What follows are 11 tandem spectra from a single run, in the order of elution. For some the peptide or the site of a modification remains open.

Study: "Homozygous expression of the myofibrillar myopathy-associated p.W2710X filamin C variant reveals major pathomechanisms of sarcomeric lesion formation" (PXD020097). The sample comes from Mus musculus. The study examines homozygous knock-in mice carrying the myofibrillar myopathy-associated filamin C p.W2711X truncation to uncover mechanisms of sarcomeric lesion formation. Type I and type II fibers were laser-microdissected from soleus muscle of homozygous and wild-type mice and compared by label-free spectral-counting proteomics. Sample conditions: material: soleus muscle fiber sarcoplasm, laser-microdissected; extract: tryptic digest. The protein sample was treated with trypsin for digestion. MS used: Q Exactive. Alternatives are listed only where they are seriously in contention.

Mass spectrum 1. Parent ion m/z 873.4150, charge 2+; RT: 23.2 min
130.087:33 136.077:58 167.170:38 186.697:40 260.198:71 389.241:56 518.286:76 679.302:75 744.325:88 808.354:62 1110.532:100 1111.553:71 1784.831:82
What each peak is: 260.198 y2 | 389.241 y3 | 518.286 y4 | 1110.532 y8 | 808.354 b6 | 679.302 b10++ | 130.087 y1-NH3 | 136.077 Imm-Y
Likeliest peptide: YSQKED(cam)KYEEEIK
Conf.: long shot
Alternatives: (cam)-YSQKEDKYEEEIK - long shot
Too few site-determining ions to place the modification firmly.

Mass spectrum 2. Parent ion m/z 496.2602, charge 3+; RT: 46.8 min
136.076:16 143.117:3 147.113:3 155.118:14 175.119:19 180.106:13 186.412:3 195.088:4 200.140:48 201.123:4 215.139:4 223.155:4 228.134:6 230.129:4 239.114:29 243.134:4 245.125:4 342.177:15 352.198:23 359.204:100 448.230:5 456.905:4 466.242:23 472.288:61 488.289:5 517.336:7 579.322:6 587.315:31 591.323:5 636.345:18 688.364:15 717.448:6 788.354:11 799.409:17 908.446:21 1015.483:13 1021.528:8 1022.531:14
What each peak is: 175.119 y1 | 359.204 y3 | 180.106 y3++ | 472.288 y4 | 587.315 y5 | 688.364 y6 | 908.446 y8 | 1021.528 y9 | 228.134 b2 | 466.242 b4 | 579.322 b5 | 636.345 b6 | 799.409 b7 | 1015.483 b9 | 245.125 y2-NH3 | 342.177 y3-NH3 | 448.230 b4-H2O | 200.140 a2 | 215.139 internal-IT | 239.114 internal-TH | 352.198 internal-ITH | 136.076 Imm-Y
Likeliest peptide: (cam)-GITHIGYTDLPSR
Conf.: likely

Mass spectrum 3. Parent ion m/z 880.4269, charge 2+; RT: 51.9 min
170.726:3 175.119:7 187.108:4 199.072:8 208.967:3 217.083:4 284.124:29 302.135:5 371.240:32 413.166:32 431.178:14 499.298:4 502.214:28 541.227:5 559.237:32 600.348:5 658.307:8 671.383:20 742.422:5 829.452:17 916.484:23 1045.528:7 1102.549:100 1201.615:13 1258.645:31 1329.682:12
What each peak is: 175.119 y1 | 371.240 y3 | 499.298 y4 | 600.348 y5 | 671.383 y6 | 742.422 y7 | 829.452 y8 | 916.484 y9 | 1045.528 y10 | 1102.549 y11 | 1201.615 y12 | 1258.645 y13 | 1329.682 y14 | 302.135 b3 | 431.178 b4 | 502.214 b5 | 559.237 b6 | 658.307 b7 | 284.124 b3-H2O | 413.166 b4-H2O | 541.227 b6-H2O | 187.108 a2 | 199.072 internal-SE-H2O | 217.083 internal-SE
Likeliest peptide: (fo)-SVSEAGVGESSAATQPVR
Conf.: toss-up
Alternatives: SVS(fo)EAGVGESSAATQPVR - toss-up
Too few site-determining ions to place the modification firmly.
Source protein: Myomesin-3 (Myom3, A2ABU4)

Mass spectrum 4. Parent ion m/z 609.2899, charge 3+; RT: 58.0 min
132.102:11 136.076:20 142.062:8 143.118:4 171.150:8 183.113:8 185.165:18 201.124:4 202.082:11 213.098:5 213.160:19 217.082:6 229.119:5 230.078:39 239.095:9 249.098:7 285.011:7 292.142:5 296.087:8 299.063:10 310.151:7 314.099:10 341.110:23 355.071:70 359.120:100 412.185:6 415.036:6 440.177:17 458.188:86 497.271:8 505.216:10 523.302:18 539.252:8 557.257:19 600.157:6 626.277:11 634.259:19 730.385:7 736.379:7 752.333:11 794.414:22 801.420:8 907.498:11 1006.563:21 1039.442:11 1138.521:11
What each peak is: 132.102 y1 | 497.271 y4 | 230.078 b2 | 359.120 b3 | 458.188 b4 | 557.257 b5 | 213.160 y2-H2O | 341.110 b3-H2O | 440.177 b4-H2O | 539.252 b5-H2O | 626.277 b6-H2O | 202.082 a2 | 201.124 internal-EV-CO | 217.082 internal-SE | 229.119 internal-EV
Likeliest peptide: (cam)-DGEVVSEATQQQHEVL
Conf.: long shot

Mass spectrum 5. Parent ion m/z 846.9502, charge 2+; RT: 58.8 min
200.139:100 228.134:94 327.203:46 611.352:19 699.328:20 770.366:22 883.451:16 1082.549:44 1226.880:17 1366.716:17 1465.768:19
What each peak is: 699.328 y6 | 770.366 y7 | 883.451 y8 | 1082.549 y10 | 1465.768 y14 | 228.134 b2 | 327.203 b3 | 611.352 b6 | 200.139 a2
Likeliest peptide: (cam)-AVVVNAAQLASYSQSK
Conf.: toss-up

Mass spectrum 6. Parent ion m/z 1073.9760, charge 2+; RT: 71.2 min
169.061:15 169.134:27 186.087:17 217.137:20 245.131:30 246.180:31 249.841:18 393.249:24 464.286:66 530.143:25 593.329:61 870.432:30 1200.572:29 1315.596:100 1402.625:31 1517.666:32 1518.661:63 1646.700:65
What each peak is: 246.180 y2 | 393.249 y3 | 464.286 y4 | 593.329 y5 | 870.432 y7 | 1200.572 y10 | 1315.596 y11 | 1402.625 y12 | 1517.666 y13 | 1646.700 y14 | 245.131 b2 | 217.137 a2 | 186.087 internal-GQ
Likeliest peptide: LMAGQEDSN(deam)GC(cam)INYEAFVK
Conf.: near certain
Calculated mass: 2145.9347 Da
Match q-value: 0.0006
Source protein: Myosin light chain 3 (Myl3, P09542)
Residues whose order the peaks leave open: L1-M2, A3-Q5, G10-I12, N13-Y14, V18-K19

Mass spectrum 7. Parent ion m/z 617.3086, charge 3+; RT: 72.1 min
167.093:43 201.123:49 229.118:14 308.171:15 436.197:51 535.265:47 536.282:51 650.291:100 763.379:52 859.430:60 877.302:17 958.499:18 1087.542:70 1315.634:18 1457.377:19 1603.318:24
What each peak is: 436.197 y3 | 535.265 y4 | 650.291 y5 | 763.379 y6 | 229.118 b2 | 536.282 b4 | 859.430 b7 | 958.499 b8 | 1087.542 b9 | 201.123 a2 | 308.171 internal-LH(cam)
Likeliest peptide: DILH(cam)PPEVELDVTC(cam)R
Conf.: likely

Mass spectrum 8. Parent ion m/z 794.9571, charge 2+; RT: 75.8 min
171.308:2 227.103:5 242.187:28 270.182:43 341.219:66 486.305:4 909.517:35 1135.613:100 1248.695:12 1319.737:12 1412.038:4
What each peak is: 1135.613 y9 | 1248.695 y10 | 1319.737 y11 | 270.182 b3 | 341.219 b4 | 242.187 a3
Likeliest peptide: IVGALLHFGNMK(me)FK
Conf.: long shot

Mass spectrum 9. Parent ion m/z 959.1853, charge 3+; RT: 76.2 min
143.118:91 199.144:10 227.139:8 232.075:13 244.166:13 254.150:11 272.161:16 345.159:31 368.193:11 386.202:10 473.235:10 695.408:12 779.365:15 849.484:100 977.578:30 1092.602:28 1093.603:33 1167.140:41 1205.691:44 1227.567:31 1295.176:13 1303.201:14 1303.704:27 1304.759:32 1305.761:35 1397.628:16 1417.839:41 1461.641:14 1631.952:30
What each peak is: 695.408 y7 | 849.484 y9 | 977.578 y10 | 1092.602 y11 | 1205.691 y12 | 1304.759 y13 | 1417.839 y14 | 272.161 b2 | 386.202 b3 | 473.235 b4 | 254.150 b2-H2O | 368.193 b3-H2O | 143.118 a1 | 244.166 a2 | 1093.603 y11 13C | 1305.761 y13 13C
Likeliest peptide: (cam)-LTNSAGEATETLNVIVLDKPGPPTGPVK
Conf.: long shot

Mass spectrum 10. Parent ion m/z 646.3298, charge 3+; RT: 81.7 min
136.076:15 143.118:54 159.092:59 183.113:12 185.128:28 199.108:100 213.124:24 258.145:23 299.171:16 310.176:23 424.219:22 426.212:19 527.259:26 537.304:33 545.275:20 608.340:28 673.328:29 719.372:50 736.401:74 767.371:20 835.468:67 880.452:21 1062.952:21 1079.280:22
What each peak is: 310.176 y2 | 424.219 y3 | 537.304 y4 | 608.340 y5 | 736.401 y6 | 835.468 y7 | 258.145 b2 | 545.275 b4 | 673.328 b5 | 719.372 y6-NH3 | 426.212 b3-H2O | 527.259 b4-H2O | 143.118 a1 | 185.128 internal-AL | 299.171 internal-VQA | 136.076 Imm-Y | 159.092 Imm-W
Likeliest peptide: (cam)-LSWTQVSNEVQALNYK
Conf.: likely

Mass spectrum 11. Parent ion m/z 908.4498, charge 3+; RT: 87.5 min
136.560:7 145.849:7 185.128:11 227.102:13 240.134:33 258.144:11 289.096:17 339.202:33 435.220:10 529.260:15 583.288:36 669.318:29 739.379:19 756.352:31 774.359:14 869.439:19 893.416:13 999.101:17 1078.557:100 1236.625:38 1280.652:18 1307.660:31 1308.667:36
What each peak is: 583.288 y4 | 739.379 y6 | 1078.557 y9 | 1236.625 y11 | 1307.660 y12 | 258.144 b2 | 529.260 b5 | 774.359 b8 | 240.134 b2-H2O | 339.202 b3-H2O | 669.318 b7-H2O | 756.352 b8-H2O | 869.439 b9-H2O | 185.128 internal-LA | 227.102 internal-PE | 289.096 internal-QC(cam) | 1308.667 y12 13C
Likeliest peptide: (cam)-VTVGDSASLQC(cam)QLAGTPEIGVSWYK
Conf.: toss-up